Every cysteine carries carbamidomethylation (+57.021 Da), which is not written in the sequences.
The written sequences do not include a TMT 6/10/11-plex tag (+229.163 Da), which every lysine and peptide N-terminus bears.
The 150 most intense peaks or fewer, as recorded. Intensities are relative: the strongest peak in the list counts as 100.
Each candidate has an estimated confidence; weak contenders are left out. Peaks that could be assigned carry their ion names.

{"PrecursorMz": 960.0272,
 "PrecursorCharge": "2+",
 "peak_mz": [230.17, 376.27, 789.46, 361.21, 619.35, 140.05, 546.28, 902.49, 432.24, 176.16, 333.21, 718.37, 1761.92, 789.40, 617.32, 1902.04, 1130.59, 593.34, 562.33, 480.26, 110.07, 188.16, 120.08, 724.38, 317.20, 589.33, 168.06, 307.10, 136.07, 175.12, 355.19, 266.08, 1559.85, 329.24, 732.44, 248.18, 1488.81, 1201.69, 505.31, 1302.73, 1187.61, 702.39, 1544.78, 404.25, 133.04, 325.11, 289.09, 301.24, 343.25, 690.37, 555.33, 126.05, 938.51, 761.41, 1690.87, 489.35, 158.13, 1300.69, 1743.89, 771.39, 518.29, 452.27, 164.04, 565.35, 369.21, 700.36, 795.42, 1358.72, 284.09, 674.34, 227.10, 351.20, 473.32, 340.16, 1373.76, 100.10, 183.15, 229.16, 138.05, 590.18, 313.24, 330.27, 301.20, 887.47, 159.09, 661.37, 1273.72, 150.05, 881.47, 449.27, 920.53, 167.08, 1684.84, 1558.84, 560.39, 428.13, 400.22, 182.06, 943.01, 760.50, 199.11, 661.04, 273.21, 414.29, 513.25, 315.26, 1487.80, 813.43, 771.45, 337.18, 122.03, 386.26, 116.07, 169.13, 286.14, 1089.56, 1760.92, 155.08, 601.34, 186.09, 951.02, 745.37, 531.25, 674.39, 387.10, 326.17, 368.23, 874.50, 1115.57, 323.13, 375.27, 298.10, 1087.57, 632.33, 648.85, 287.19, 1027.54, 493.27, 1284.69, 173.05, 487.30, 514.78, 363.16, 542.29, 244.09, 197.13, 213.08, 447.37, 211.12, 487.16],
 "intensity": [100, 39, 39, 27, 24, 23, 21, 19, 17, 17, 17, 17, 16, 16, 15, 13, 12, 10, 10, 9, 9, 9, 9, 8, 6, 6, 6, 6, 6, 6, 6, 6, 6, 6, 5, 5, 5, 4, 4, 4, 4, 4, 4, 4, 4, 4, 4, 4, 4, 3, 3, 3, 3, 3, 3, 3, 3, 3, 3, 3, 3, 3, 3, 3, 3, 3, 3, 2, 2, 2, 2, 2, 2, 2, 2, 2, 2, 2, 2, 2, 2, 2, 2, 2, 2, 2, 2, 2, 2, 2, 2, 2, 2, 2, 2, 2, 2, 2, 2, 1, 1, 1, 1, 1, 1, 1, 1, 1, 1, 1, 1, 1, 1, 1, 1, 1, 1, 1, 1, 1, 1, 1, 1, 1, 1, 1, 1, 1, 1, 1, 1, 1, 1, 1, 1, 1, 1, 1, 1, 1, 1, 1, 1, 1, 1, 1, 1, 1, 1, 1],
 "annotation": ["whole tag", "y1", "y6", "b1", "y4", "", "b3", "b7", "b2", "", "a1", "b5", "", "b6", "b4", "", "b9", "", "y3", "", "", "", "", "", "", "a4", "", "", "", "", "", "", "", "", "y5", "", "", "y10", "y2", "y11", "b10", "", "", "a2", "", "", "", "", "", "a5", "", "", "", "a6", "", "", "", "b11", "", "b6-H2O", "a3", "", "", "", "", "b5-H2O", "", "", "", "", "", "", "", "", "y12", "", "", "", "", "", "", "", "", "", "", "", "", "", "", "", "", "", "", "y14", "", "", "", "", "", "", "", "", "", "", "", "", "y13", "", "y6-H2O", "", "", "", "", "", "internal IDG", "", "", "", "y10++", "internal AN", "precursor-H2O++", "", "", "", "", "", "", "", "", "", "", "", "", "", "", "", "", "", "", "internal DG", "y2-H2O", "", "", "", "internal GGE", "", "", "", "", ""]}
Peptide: MANATALIDGLGGEK - secure
Mods: only the fixed ones; Monoisotopic mass: 1918.0599 Da; Precursor error: -10.5 ppm; Intensity explained: 55%; Bond coverage: 13 of 14; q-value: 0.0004; Protein's organism: Nematostella vectensis

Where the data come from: The analysed material came from Nematostella vectensis. The sample: material: decellularized mesoglea (extracellular matrix). The peptides result from digestion with trypsin. Tandem mass spectra were obtained on Q Exactive.